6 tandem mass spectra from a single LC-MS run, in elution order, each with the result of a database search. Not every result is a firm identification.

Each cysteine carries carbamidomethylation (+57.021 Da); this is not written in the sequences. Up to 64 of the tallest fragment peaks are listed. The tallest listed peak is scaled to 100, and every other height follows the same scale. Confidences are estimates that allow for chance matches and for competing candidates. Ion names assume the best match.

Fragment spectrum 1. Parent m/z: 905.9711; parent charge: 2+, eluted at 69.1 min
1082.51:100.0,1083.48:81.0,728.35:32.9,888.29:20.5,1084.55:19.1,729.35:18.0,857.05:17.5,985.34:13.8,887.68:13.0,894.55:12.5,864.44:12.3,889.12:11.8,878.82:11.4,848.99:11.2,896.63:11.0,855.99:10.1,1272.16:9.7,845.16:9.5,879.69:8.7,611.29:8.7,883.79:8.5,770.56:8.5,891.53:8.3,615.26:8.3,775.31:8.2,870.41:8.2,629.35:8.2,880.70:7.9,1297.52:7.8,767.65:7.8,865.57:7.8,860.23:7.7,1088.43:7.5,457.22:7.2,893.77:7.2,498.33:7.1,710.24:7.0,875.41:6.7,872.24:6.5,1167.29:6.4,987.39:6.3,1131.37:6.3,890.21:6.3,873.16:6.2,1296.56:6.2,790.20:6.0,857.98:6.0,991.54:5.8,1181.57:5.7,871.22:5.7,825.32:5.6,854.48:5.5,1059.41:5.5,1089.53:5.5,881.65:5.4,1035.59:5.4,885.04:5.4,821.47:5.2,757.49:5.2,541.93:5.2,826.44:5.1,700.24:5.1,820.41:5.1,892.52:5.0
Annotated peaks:
m/z 457.22: y4
m/z 541.93: y10(2+)
m/z 611.29: b6-18
m/z 629.35: b6
m/z 728.35: b7
m/z 729.35: b7 M+1
m/z 775.31: y7
m/z 825.32: b8
m/z 870.41: y8-18
m/z 871.22: y8-18 M+1
m/z 888.29: y8
m/z 889.12: y8 M+1
m/z 896.63: p-18(2+)
m/z 985.34: y9
m/z 1035.59: b10
m/z 1082.51: y10
m/z 1083.48: y10 M+1
m/z 1181.57: y11
m/z 1296.56: y12
Interpretation: MVGILDVPPIGCTPGQR via the M+1 peak (confidence 99%)
Formula: C78H132N22O23S2
Matched intensity: 50%
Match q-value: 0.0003
Order not shown by the fragments: M1-L5, G11-T13, P14-R17

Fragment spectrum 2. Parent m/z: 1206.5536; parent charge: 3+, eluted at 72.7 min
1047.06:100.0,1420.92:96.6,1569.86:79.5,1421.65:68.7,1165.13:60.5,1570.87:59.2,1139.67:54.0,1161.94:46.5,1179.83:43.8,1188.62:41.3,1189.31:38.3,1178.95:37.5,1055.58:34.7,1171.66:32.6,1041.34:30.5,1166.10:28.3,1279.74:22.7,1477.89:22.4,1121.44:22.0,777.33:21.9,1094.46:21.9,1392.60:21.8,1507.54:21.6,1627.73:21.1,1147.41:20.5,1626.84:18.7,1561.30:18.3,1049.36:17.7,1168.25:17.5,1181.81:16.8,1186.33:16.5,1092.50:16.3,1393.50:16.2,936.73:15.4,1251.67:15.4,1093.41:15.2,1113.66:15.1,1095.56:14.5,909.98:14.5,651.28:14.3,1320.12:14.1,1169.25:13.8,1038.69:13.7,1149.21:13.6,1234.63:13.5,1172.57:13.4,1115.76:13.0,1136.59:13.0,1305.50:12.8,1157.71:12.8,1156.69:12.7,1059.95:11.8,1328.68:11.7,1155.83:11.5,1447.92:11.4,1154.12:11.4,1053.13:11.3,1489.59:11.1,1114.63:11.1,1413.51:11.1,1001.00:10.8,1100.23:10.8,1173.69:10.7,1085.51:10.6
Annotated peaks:
m/z 651.28: y6
m/z 777.33: b7
m/z 1055.58: b19(2+)
m/z 1121.44: y20(2+)
m/z 1139.67: y31(3+)
m/z 1156.69: b21(2+)
m/z 1279.74: y23(2+)
m/z 1305.50: y12
m/z 1320.12: b24(2+)
m/z 1392.60: y13
m/z 1393.50: y13 M+1
m/z 1420.92: y26(2+)
m/z 1477.89: y27(2+)
m/z 1489.59: b14 or y14-18
m/z 1507.54: y14
m/z 1569.86: y29(2+)
m/z 1627.73: y30(2+)
Interpretation: EAYDPSNPANFGLIQHQQVDSPDDVIDNAGFDK via the M+1 peak (confidence 90%)
Formula: C157H230N42O57
Matched intensity: 32%
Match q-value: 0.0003
Order not shown by the fragments: E1-A2, P5-S6, P8-N10, F11-L13, I14-V19, P22-D24, V25-D27, N28-K33

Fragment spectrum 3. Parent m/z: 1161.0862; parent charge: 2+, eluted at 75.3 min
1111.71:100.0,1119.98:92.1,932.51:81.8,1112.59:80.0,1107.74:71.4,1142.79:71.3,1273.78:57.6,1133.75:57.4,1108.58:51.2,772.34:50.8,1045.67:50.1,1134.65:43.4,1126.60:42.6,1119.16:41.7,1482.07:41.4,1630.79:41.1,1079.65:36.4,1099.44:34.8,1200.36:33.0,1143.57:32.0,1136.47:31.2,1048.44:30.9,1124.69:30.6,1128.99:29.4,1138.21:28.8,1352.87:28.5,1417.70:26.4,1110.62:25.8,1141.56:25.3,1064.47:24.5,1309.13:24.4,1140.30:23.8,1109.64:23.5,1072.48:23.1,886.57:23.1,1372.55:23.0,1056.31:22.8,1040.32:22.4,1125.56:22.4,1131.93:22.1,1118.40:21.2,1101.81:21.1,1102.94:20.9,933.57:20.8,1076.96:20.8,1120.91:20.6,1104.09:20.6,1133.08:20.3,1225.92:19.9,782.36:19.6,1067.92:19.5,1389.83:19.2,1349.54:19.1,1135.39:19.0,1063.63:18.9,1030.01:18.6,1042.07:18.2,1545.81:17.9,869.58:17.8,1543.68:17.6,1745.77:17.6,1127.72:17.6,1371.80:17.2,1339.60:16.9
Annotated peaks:
m/z 772.34: y8
m/z 932.51: y9
m/z 933.57: y9 M+1
m/z 1045.67: y10
m/z 1048.44: b10
m/z 1273.78: y12
m/z 1371.80: b13-18
m/z 1372.55: y13 or b13-17
m/z 1389.83: b13
m/z 1543.68: y15
m/z 1630.79: y16
m/z 1745.77: b16
Interpretation: LM[Oxidation]TSELSGNVIDICPVGALTSK (confidence 90%)
Formula: C98H169N25O35S2
Precursor mass error: -3.3 ppm
Matched intensity: 21%
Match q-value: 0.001
Order not shown by the fragments: L1-L6, G8-V10, I11-D12, P15-V16, G17-K22

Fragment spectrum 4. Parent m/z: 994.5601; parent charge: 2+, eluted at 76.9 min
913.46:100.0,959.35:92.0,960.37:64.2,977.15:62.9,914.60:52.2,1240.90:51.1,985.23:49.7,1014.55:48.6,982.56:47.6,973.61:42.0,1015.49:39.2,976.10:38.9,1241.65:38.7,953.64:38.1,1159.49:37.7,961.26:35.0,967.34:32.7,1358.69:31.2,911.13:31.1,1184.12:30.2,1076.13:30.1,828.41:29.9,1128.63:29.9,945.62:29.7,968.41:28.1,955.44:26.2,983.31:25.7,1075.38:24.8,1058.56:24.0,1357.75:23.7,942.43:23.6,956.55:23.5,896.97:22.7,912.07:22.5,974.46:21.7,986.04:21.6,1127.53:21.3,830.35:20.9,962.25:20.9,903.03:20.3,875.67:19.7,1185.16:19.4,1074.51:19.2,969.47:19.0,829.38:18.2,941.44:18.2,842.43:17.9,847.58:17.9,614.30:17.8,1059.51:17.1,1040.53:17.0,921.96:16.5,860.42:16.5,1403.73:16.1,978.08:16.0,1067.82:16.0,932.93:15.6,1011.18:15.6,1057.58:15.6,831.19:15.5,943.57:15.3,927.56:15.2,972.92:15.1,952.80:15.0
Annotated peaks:
m/z 842.43: b8-18
m/z 860.42: b8
m/z 913.46: y8
m/z 914.60: y8 M+1
m/z 955.44: b9-18
m/z 973.61: b9
m/z 974.46: b9 M+1
m/z 985.23: p-18(2+)
m/z 1014.55: y9
m/z 1015.49: y9 M+1
m/z 1057.58: b10-17
m/z 1074.51: b10
m/z 1127.53: y10
m/z 1357.75: y12
Interpretation: QFIAGLTELTPETVQVLK via the M+1 peak (confidence 60%)

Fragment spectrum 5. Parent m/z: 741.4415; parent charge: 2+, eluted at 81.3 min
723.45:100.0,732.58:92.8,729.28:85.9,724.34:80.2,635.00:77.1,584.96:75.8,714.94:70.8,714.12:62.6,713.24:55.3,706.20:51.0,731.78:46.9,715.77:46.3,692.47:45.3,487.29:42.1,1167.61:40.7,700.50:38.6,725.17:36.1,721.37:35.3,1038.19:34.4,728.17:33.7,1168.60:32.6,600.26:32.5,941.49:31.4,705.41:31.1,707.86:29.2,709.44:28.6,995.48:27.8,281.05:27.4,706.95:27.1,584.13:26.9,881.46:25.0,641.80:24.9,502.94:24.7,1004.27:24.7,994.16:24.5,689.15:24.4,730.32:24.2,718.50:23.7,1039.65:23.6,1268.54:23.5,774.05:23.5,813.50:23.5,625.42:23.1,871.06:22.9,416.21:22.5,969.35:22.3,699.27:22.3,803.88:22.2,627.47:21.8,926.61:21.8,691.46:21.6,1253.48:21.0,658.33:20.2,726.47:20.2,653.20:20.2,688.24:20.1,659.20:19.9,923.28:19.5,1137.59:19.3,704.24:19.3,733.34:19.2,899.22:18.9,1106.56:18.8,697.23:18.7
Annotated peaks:
m/z 416.21: y3
m/z 487.29: y4
m/z 600.26: y5
m/z 635.00: y11(2+)
m/z 699.27: y6
m/z 731.78: p-18(2+)
m/z 881.46: b8
m/z 941.49: y8
m/z 1167.61: y10
m/z 1168.60: y10 M+1
m/z 1268.54: y11
Interpretation: LVTPEELVLALQR via the M+1 peak (confidence 99%)
Formula: C67H117N17O20
Matched intensity: 18%
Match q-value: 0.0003
Order not shown by the fragments: L1-V2, P4-E5, E6-L7, L11-R13

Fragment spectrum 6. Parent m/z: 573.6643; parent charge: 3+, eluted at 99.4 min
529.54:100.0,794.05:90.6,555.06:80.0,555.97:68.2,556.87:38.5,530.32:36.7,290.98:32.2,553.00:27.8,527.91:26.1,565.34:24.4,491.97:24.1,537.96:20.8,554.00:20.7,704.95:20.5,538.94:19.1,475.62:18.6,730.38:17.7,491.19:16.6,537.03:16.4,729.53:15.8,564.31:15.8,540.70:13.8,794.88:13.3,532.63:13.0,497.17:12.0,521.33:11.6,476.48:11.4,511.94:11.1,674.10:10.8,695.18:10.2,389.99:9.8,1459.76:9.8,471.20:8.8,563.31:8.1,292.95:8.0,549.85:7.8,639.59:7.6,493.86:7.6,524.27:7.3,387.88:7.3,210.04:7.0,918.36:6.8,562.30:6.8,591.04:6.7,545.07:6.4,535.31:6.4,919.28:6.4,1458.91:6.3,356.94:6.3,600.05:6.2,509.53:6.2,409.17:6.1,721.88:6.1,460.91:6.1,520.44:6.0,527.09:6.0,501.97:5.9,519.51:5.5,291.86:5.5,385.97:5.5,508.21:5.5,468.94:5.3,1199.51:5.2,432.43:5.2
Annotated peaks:
m/z 520.44: y4
m/z 563.31: b6-18
m/z 591.04: b11-18(2+)
m/z 600.05: b11(2+)
m/z 730.38: b13(2+)
m/z 794.05: b14(2+)
m/z 1458.91: b13
Interpretation: IGEIPAIEEFVFLKL via the M+1 peak (confidence 30%)

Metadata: Only two runs are present: one labelled as a control and one labelled 'PDSSalt', probably a salt treatment or a different sample type. Enzyme: trypsin. Precursors were fragmented using CID. Fragment tolerance: 0.5 m/z.